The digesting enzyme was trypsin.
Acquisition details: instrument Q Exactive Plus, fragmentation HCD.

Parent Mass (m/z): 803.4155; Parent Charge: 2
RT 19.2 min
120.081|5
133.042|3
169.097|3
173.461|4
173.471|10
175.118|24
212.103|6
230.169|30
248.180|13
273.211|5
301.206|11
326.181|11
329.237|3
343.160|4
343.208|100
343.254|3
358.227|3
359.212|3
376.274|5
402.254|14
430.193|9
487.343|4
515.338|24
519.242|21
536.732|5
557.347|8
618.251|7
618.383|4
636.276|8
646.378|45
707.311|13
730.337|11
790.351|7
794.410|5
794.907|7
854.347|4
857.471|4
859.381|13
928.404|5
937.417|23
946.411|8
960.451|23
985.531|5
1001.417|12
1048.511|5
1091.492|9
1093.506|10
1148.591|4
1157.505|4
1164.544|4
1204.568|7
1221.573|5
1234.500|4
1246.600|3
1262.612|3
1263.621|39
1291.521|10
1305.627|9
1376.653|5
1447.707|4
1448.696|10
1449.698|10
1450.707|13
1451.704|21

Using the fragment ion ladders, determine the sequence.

Precursor record: m/z 803.4155 | charge 2+ | neutral mass 1604.816 Da.

y ions: C-terminus first, starting mass water plus a proton (19.018):
y1 175.118: +156.100 = R
y3 343.208: +168.090 = possibly A + P
y ion 960.451: +617.243 = a gap (residues unknown)
y ion 1091.492: +131.041 = M
y ion 1204.568: +113.076 = L/I
y ion 1305.627: +101.059 = T
Going from the last y ion to the whole peptide (MH+): 300.20 = A with the terminal +229.16

The b series is read from the N-terminus and starts from a proton (1.007):
b1 301.206: +300.199 = A with the terminal +229.16
b2 402.254: +101.048 = T
b3 515.338: +113.084 = L/I
b4 646.378: +131.040 = M
b6 857.471: +211.093 = possibly N + P
b7 985.531: +128.060 = Q
b8 1148.591: +163.060 = Y
b9 1263.621: +115.030 = D
Difference between MH+ less water and the last b ion: 324.19 = a gap (residues unknown)

The steps fix [+229.1629]-ATLM(211.093 Da)QYD(168.090 Da)R, where a mass stands for residues that they leave open. L stands for leucine or isoleucine, which have the same mass.

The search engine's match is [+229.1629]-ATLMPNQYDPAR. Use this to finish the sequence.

PN accounts for the 211.093 gap (calc. 211.096).
PA accounts for the 168.090 gap (calc. 168.090).
Its calculated mass is 1604.818 Da, and the precursor gives 1604.816.

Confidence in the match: firm
Identified fragments: 343.208 is y3 | 646.378 is b4 | 1263.621 is b9 | 230.169 is tag ion | 175.118 is y1 | 515.338 is b3 | 960.451 is y8 | 402.254 is b2 | 301.206 is b1 | 326.181 is y3-NH3 | 1091.492 is y9 | 1305.627 is y11 | 794.907 is precursor-NH3 2+ | 618.251 is internal-PNQYD | 1204.568 is y10 | 212.103 is internal-PN | 273.211 is a1 | 985.531 is b7 | 794.410 is precursor-H2O 2+ | 487.343 is a3 | 1148.591 is b8 | 857.471 is b6 | 618.383 is a4 | 169.097 is internal-PA | 1246.600 is b9-NH3